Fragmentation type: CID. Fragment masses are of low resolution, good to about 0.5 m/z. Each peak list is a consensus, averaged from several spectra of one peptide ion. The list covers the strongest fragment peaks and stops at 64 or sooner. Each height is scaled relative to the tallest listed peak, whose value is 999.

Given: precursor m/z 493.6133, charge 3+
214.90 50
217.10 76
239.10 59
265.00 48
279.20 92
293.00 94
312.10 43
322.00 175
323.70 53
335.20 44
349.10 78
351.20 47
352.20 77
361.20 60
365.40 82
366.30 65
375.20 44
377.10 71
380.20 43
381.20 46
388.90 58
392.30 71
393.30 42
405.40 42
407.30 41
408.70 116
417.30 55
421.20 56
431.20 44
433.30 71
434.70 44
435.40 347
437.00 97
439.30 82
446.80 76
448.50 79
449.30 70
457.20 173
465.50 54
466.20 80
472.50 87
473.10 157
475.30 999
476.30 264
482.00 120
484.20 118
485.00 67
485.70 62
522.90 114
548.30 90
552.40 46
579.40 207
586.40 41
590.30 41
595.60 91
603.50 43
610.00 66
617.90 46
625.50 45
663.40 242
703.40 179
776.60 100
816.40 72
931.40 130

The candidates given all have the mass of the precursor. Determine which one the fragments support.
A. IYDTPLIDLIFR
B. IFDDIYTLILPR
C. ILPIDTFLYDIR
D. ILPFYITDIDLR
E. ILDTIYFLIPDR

A, peptide IYDTPLIDLIFR. How many b and y ions match? 11 for A, 2 for B, 2 for C, 1 for D and 1 for E.

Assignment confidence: 0.99
Annotation:
322.00 y2
388.90 y6^2+
392.30 b3
408.70 b7^2+
417.30 y3-18
435.40 y3
457.20 b8-18^2+
466.20 b8^2+
475.30 b4-18
476.30 b4-18 M+1
522.90 b9^2+
548.30 y4
579.40 b10^2+
590.30 b5
663.40 y5
703.40 b6
776.60 y6
816.40 b7
931.40 b8